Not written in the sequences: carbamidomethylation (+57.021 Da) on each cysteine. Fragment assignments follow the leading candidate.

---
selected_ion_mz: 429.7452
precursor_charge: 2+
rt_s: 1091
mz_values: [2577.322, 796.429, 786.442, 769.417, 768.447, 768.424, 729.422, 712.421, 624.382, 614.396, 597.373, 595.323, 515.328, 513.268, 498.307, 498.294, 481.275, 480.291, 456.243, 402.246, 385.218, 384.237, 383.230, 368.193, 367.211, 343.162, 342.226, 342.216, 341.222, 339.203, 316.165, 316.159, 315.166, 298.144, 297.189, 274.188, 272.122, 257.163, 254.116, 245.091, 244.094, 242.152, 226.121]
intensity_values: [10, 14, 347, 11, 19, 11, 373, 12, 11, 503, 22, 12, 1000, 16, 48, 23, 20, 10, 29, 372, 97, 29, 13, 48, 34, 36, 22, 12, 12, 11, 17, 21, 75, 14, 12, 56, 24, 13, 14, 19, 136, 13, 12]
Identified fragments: 274.188 y(2); 402.246 y(3); 515.328 y(4); 614.396 y(5); 729.422 y(6); 786.442 y(7); 244.094 b(3); 343.162 b(4); 456.243 b(5); 257.163 y(2)-NH3; 385.218 y(3)-NH3; 498.307 y(4)-NH3; 597.373 y(5)-NH3; 769.417 y(7)-NH3; 315.166 a(4); 272.122 GDV internal
Hits:
1. AGDVIQVR picked at isotope +1 [good]
2. M[Oxidation]PVLNLR [speculative]
Modified residues: none
Molecular formula: C36H64N12O12
Backbone bonds with an ion: 6 of 7
Precursor neutral mass: 857.476 Da (M+1 peak)
Order taken from the database: V7-R8

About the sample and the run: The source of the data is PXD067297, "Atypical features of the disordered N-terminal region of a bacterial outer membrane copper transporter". The specimen is from Caulobacter vibrioides NA1000. The sample: strain: NA1000; medium: PYE. Digest: trypsin. For these measurements the instrument was timsTOF Pro.